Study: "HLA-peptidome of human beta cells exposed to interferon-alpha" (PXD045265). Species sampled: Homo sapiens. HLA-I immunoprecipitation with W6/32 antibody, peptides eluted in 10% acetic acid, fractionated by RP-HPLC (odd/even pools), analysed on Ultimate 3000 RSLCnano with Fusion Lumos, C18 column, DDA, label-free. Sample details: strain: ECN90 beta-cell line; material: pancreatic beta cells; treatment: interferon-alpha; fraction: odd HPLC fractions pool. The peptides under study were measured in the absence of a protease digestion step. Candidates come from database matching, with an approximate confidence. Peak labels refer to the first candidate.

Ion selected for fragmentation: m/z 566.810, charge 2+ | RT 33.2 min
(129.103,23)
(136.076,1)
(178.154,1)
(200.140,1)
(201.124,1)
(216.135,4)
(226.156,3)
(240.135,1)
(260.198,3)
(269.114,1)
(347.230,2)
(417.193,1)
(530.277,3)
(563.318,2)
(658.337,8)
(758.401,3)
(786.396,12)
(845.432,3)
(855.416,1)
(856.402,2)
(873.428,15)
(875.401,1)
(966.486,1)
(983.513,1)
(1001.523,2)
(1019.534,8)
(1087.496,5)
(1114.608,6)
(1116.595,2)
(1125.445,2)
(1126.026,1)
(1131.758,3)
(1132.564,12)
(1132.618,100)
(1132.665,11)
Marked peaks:
260.198 → y2
347.230 → y3
417.193 → b3
530.277 → b4
658.337 → b5
786.396 → b6
873.428 → b7
1001.523 → b8
855.416 → b7-H2O
856.402 → b7-NH3
983.513 → b8-H2O
758.401 → a6
845.432 → a7
1132.618 → precursor
Best match: REMLQQSKI, 99%
PTMs: none | Calculated mass: 1131.6070 Da | Residues whose order the peaks leave open: R1-M3